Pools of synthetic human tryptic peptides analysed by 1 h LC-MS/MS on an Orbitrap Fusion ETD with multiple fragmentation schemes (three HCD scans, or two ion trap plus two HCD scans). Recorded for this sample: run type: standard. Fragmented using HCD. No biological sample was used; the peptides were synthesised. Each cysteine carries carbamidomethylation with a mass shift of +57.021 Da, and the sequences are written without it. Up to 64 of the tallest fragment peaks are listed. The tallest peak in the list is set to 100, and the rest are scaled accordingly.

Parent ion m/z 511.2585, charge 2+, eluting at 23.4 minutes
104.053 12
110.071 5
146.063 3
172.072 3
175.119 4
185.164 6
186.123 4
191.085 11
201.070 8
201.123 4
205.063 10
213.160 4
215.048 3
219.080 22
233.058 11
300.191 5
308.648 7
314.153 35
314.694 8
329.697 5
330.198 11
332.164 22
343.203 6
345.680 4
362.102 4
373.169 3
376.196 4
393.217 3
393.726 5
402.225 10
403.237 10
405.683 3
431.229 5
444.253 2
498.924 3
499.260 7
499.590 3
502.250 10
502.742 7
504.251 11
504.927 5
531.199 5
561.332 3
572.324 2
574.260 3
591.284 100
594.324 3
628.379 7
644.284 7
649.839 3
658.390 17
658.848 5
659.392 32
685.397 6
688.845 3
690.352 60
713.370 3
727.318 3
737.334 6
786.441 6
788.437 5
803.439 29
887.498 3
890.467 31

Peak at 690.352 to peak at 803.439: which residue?
The residue mass of leucine or isoleucine (L/I) is 113.084, which matches the gap of 113.087.

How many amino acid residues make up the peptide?
Length: 9 residues.

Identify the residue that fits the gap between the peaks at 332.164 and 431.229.
The separation is 99.065, consistent with valine (V) at residue mass 99.068.

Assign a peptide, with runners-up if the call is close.
1. MSLVSQNSR (prob. 0.99)

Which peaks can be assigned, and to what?
104.053 immonium M | 175.119 y1 | 185.164 int. LV-CO | 191.085 a2 | 201.070 b2-H2O | 201.123 int. SL | 213.160 int. LV | 219.080 b2 | 300.191 int. SLV | 314.153 b3-H2O | 332.164 b3 | 345.680 y6^2 | 376.196 y3 | 393.217 y7-H2O^2 | 402.225 y7^2 | 403.237 a4 | 431.229 b4 | 502.250 prec-H2O^2 | 502.742 prec-NH3^2 | 504.251 y4 | 574.260 y5-NH3 | 591.284 y5 | 690.352 y6 | 803.439 y7 | 890.467 y8

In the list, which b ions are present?
b2, b3 and b4.

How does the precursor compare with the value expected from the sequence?
A theoretical m/z of 511.2584 puts the error at +0.2 ppm.

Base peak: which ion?
For m/z 591.284, the assignment is y5: the last 5 residues (SQNSR), charge 1+.

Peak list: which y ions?
y1, y3, y4, y5, y6, y7 and y8.